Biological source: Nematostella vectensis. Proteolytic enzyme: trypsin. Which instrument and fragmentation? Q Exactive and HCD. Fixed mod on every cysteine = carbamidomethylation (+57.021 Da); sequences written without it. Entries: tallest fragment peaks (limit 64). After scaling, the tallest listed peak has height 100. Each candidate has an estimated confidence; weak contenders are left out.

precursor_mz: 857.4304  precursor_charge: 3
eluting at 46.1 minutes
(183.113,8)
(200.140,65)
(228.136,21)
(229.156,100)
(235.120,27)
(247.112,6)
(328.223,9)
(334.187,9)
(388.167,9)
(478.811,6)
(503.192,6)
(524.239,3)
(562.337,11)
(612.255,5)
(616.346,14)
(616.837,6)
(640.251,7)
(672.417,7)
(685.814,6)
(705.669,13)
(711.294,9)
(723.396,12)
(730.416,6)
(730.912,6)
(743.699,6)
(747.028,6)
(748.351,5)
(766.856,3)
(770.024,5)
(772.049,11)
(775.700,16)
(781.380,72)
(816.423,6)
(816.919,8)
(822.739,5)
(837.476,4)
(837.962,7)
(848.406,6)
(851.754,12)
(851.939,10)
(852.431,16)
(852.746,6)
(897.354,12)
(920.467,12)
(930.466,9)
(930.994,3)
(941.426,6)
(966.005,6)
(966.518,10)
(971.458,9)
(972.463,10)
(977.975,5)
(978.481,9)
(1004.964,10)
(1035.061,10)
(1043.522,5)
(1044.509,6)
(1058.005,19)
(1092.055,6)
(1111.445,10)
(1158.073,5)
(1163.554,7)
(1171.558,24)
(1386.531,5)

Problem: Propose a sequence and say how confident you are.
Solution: NICDHAADVDCDRKPLKPHVPL - high, 99%

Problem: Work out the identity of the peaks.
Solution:
y2 +PL 229.156
y3 +V 328.223
y5 +PH 562.337
y12²⁺ 730.416
y14²⁺ +VD 837.476
y17²⁺ +AAD 966.005
y19²⁺ +DH 1092.055
b2 +NI 228.136
b3 +C 388.167
b4 +D 503.192
b5 +H 640.251
b6 +A 711.294
b8 +AD 897.354
b10 +VD 1111.445
b12 +CD 1386.531
b17²⁺ 1004.964
b20²⁺ +PHV 1171.558
y20-NH3²⁺ 1163.554
b18-H2O²⁺ 1044.509
a2 200.140
a5 612.255
parent-NH3³⁺ 851.754
int(PH) 235.120
int(PHV) 334.187
int(PLKPHV) 672.417
y12²⁺+i 730.912

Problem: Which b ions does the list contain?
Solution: b2, b3, b4, b5, b6, b8, b10, b12, b17 and b20.

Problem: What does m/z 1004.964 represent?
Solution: m/z 1004.964 represents b17²⁺, namely the first 17 residues (NICDHAADVDCDRKPLK), charge 2+.

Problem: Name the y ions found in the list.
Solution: y2, y3, y5, y12, y14, y17 and y19.